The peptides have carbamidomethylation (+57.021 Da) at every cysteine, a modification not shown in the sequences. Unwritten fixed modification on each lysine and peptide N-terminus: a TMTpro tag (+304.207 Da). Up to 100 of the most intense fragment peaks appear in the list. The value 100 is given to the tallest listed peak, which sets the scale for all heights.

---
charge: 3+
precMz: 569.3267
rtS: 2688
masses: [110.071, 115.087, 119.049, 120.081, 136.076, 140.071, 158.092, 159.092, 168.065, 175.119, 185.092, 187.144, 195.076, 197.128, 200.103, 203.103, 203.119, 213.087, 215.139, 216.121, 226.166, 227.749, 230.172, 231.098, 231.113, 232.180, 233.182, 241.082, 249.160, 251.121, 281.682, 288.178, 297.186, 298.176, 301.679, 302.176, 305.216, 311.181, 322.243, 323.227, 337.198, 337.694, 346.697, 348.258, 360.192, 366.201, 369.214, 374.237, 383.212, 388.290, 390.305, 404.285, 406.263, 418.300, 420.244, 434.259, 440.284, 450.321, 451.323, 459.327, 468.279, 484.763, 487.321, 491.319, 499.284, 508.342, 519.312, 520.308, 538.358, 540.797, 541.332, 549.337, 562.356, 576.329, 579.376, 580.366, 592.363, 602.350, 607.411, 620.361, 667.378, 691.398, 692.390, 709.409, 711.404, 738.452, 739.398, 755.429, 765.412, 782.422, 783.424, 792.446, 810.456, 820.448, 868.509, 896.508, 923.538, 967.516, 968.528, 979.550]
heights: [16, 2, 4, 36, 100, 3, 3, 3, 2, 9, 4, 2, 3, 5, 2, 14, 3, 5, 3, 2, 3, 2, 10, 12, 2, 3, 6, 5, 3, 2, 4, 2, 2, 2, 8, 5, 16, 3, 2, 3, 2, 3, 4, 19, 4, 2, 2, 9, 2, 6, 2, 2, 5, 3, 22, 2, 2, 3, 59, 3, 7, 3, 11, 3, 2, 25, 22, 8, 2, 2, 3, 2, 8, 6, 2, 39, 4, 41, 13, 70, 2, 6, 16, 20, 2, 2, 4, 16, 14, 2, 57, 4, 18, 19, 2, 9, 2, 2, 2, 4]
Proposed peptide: DVTYLTEEK
Est. probability: 90%
PTMs: only the fixed ones
Molecular formula: C64[13C]14H126N12[15N]4O25
Calculated monoisotopic mass: 1704.9431 Da
Precursor mass error: +8.9 ppm
Explained intensity: 62%
Cleavages seen: 8 of 8
From protein: Ubiquitin-protein ligase E3A (UBE3A, Q05086)
Protein positions: 124-132
Organism: Homo sapiens
Residues the ladder does not order: none
Fragment ions:
136.076 imm(Y)
187.144 internal LT-CO
197.128 internal LT-H2O
203.103 internal TE-CO
213.087 internal TE-H2O
215.139 internal LT
226.166 y1++
231.098 internal TE
281.682 y2-H2O++
305.216 whole tag
346.697 y3-NH3++
420.244 b1
451.323 y1
491.319 a2
519.312 b2
562.356 y2-H2O
580.366 y2
592.363 a3
602.350 b3-H2O
620.361 b3
691.398 y3-H2O
709.409 y3
755.429 a4
765.412 b4-H2O
783.424 b4
792.446 y4-H2O
810.456 y4
868.509 a5
896.508 b5
923.538 y5
979.550 b6-H2O

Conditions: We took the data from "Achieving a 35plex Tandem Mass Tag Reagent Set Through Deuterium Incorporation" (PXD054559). The biological material was derived from Homo sapiens. Enzyme: trypsin. Note that fragmentation was by HCD.